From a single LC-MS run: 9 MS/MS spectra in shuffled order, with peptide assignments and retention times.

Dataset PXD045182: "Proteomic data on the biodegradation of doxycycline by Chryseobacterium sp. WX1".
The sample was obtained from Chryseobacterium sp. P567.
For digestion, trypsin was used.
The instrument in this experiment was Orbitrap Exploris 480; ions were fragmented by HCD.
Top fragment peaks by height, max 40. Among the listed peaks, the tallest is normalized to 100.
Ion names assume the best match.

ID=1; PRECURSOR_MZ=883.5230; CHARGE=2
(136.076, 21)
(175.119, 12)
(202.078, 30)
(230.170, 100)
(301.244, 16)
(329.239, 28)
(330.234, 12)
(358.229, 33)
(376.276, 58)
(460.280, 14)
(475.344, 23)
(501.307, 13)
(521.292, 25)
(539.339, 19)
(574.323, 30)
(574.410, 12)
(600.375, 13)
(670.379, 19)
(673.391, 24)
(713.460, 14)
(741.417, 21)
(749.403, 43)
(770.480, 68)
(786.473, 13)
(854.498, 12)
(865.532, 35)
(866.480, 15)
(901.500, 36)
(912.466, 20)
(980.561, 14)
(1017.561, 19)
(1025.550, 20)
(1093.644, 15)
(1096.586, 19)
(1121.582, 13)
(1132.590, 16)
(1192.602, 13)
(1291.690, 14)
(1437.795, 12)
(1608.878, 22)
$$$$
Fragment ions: 376.276 is y1, 475.344 is y2, 574.410 is y3, 865.532 is y6, 980.561 is y7, 1093.644 is y8, 1437.795 is y11, 329.239 is b1, 460.280 is b2, 574.323 is b3, 673.391 is b4, 786.473 is b5, 901.500 is b6, 1121.582 is b8, 1291.690 is b10, 301.244 is a1, 136.076 is imm(Y), 230.170 is cleaved tag
Suggested sequence: (+229.16)-VMNVLDGYAVVK(+229.16) (good)
Elution time: 40.7 minutes

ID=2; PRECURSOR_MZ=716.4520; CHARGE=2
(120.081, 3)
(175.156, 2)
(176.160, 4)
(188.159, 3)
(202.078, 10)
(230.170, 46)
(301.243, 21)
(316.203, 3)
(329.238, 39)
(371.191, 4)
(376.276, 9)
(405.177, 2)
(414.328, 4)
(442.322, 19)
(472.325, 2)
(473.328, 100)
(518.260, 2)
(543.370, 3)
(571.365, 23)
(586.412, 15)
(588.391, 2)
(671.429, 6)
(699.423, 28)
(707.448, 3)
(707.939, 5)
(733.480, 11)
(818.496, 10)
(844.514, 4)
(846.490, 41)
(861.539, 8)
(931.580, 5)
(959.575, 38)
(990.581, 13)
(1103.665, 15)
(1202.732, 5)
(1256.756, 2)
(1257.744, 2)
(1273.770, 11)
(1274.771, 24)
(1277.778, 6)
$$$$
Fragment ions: 376.276 is y1, 473.328 is y2, 586.412 is y3, 733.480 is y4, 861.539 is y5, 990.581 is y6, 1103.665 is y7, 329.238 is b1, 442.322 is b2, 571.365 is b3, 699.423 is b4, 846.490 is b5, 959.575 is b6, 844.514 is y5-NH3, 301.243 is a1, 414.328 is a2, 543.370 is a3, 671.429 is a4, 818.496 is a5, 931.580 is a6, 707.448 is precursor-H2O 2+, 707.939 is precursor-NH3 2+, 371.191 is int. IEQ, 405.177 is int. EQF, 518.260 is int. IEQF, 120.081 is imm(F), 230.170 is cleaved tag
Suggested sequence: (+229.16)-VIEQFLPK(+229.16) (firm)
Elution time: 38.8 minutes

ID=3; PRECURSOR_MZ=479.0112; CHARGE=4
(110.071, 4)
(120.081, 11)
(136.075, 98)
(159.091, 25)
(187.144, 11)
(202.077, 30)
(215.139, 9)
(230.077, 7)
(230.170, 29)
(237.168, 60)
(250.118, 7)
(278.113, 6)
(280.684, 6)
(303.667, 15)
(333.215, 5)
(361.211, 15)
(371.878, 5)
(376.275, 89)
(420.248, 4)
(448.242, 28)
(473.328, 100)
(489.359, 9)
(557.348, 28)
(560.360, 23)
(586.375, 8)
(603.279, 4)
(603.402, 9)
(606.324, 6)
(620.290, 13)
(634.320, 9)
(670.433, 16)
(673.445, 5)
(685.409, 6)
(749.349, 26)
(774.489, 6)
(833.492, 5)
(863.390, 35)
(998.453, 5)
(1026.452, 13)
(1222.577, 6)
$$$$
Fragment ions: 376.275 is y1, 473.328 is y2, 237.168 is y2 2+, 560.360 is y3, 280.684 is y3 2+, 673.445 is y4, 774.489 is y5, 361.211 is b1, 448.242 is b2, 634.320 is b3, 749.349 is b4, 863.390 is b5, 1026.452 is b6, 1222.577 is b8-H2O, 333.215 is a1, 420.248 is a2, 606.324 is a3, 998.453 is a6, 187.144 is int. LT-CO, 215.139 is int. LT, 230.077 is int. DN, 250.118 is int. NY-CO, 278.113 is int. NY, 136.075 is imm(Y), 159.091 is imm(W), 230.170 is cleaved tag
Suggested sequence: (+229.16)-MSWDNYLTISPK(+229.16) (firm)
Elution time: 40.2 minutes

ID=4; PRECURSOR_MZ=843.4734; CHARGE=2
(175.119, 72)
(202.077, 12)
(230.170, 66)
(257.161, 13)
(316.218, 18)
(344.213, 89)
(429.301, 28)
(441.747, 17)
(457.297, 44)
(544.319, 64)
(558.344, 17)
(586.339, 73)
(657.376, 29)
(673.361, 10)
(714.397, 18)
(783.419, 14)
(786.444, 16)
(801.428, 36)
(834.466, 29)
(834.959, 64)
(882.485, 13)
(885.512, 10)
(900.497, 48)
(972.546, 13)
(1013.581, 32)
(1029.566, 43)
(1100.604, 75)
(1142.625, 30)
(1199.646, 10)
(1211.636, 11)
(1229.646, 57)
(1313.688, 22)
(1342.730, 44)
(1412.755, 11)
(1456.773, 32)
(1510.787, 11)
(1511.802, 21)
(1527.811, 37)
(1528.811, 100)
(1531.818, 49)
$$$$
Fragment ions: 175.119 is y1, 544.319 is y5, 673.361 is y6, 786.444 is y7, 885.512 is y8, 972.546 is y9, 1029.566 is y10, 1100.604 is y11, 1229.646 is y12, 1342.730 is y13, 344.213 is b1, 457.297 is b2, 586.339 is b3, 657.376 is b4, 714.397 is b5, 801.428 is b6, 900.497 is b7, 1013.581 is b8, 1142.625 is b9, 1199.646 is b10, 1313.688 is b11, 1412.755 is b12, 257.161 is y2-NH3, 1211.636 is y12-H2O, 783.419 is b6-H2O, 882.485 is b7-H2O, 316.218 is a1, 429.301 is a2, 558.344 is a3, 834.466 is precursor-H2O 2+, 834.959 is precursor-NH3 2+, 230.170 is cleaved tag
Suggested sequence: (+229.16)-NLEAGSVLEGNVVR (firm)
Elution time: 30.9 minutes

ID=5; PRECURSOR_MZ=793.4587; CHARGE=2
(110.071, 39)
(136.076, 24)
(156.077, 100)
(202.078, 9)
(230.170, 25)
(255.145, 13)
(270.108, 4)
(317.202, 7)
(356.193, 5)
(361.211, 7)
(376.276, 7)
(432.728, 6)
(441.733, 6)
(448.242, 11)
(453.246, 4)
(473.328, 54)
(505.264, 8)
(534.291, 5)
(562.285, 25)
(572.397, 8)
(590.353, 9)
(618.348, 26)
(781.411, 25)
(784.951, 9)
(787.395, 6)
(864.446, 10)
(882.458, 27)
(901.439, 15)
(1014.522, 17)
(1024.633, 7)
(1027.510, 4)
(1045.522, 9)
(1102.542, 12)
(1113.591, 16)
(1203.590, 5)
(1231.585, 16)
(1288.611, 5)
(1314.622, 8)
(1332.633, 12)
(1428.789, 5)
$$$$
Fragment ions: 376.276 is y1, 473.328 is y2, 572.397 is y3, 1024.633 is y7, 317.202 is b1, 448.242 is b2, 562.285 is b3, 787.395 is b5, 901.439 is b6, 1014.522 is b7, 1113.591 is b8, 534.291 is a3, 784.951 is precursor-NH3 2+, 356.193 is int. QNI, 453.246 is int. PQNI, 230.170 is cleaved tag
Suggested sequence: (+229.16)-SMNPQNIVPK(+229.16) (firm)
Elution time: 29.5 minutes

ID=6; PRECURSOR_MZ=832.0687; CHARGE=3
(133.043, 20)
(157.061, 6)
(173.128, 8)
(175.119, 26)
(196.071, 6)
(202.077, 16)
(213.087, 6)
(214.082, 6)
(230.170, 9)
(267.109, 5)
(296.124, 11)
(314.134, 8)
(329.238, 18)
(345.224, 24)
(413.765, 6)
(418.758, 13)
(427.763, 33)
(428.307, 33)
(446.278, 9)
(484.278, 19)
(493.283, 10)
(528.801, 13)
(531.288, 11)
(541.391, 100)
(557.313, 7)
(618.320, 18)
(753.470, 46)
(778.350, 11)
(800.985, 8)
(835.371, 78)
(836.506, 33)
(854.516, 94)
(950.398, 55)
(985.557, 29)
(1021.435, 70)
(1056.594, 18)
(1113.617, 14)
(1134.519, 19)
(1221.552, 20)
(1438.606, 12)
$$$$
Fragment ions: 175.119 is y1, 345.224 is y3, 531.288 is y5, 618.320 is y6, 778.350 is y7, 835.371 is y8, 950.398 is y9, 1021.435 is y10, 1134.519 is y11, 1221.552 is y12, 1438.606 is y14, 329.238 is b1, 428.307 is b2, 541.391 is b3, 753.470 is b5, 854.516 is b6, 985.557 is b7, 1056.594 is b8, 1113.617 is b9, 836.506 is b6-H2O, 213.087 is int. PD, 296.124 is int. PDT-H2O, 314.134 is int. PDT, 133.043 is imm(C(cam)), 230.170 is cleaved tag
Suggested sequence: (+229.16)-VVLPDTMAGC(+57.02)SLADGC(+57.02)SGEGLR (firm)
Elution time: 35.6 minutes

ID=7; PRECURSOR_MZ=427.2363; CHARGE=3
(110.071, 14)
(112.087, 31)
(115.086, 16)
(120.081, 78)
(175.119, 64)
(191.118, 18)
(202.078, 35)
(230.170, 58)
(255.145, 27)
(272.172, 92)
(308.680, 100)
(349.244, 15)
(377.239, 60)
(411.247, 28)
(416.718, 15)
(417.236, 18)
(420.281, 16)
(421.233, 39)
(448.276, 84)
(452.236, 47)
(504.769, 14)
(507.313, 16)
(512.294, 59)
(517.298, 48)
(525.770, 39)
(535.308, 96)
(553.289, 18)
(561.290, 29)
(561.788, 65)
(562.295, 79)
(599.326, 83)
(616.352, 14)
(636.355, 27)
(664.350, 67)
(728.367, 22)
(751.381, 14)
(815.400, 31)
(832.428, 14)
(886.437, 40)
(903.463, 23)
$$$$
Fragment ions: 175.119 is y1, 272.172 is y2, 616.352 is y5, 308.680 is y5 2+, 832.428 is y7, 416.718 is y7 2+, 903.463 is y8, 452.236 is y8 2+, 377.239 is b1, 448.276 is b2, 535.308 is b3, 664.350 is b4, 751.381 is b5, 504.769 is b7 2+, 255.145 is y2-NH3, 411.247 is y3-NH3, 512.294 is y4-NH3, 599.326 is y5-NH3, 728.367 is y6-NH3, 815.400 is y7-NH3, 886.437 is y8-NH3, 517.298 is b3-H2O, 349.244 is a1, 420.281 is a2, 507.313 is a3, 636.355 is a4, 421.233 is precursor-H2O 3+, 112.087 is imm(R-NH3), 120.081 is imm(F), 230.170 is cleaved tag
Suggested sequence: (+229.16)-FASESTRPR (firm)
Elution time: 13.0 minutes

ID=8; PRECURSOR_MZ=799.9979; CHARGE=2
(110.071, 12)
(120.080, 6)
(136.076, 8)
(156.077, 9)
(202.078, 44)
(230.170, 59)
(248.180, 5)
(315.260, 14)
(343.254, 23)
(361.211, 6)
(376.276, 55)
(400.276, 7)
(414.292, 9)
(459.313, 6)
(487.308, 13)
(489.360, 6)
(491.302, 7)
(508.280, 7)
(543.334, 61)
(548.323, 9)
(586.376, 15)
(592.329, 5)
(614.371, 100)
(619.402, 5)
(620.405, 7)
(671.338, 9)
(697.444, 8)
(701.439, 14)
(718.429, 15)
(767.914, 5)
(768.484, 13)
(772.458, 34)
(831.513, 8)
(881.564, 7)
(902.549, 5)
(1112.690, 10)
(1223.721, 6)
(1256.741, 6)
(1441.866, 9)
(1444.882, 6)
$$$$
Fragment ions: 376.276 is y1, 491.302 is y2, 548.323 is y3, 718.429 is y5, 831.513 is y6, 902.549 is y7, 1112.690 is y9, 1256.741 is y11, 343.254 is b1, 400.276 is b2, 487.308 is b3, 697.444 is b5, 768.484 is b6, 881.564 is b7, 1223.721 is b11, 315.260 is a1, 459.313 is a3, 230.170 is cleaved tag
Suggested sequence: (+229.16)-LGSPLAIGIGDK(+229.16) (firm)
Elution time: 38.3 minutes

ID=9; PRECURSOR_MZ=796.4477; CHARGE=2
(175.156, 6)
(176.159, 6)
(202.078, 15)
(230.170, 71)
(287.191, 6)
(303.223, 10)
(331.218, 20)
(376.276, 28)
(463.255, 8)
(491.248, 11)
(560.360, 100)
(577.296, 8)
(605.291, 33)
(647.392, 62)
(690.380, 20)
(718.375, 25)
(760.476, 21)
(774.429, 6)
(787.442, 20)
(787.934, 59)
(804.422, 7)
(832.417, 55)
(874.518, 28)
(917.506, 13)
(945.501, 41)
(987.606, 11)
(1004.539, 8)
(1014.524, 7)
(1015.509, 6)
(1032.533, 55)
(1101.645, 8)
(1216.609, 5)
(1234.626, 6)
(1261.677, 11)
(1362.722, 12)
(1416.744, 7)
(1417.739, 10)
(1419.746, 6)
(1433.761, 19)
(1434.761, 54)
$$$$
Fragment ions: 376.276 is y1, 560.360 is y3, 647.392 is y4, 760.476 is y5, 874.518 is y6, 987.606 is y7, 1101.645 is y8, 1261.677 is y9, 331.218 is b1, 491.248 is b2, 605.291 is b3, 718.375 is b4, 832.417 is b5, 945.501 is b6, 1032.533 is b7, 1216.609 is b9, 1014.524 is b7-H2O, 1015.509 is b7-NH3, 303.223 is a1, 463.255 is a2, 577.296 is a3, 690.380 is a4, 804.422 is a5, 917.506 is a6, 1004.539 is a7, 787.442 is precursor-H2O 2+, 787.934 is precursor-NH3 2+, 230.170 is cleaved tag
Suggested sequence: (+229.16)-TC(+57.02)NLNLSPSK(+229.16) (firm)
Elution time: 26.0 minutes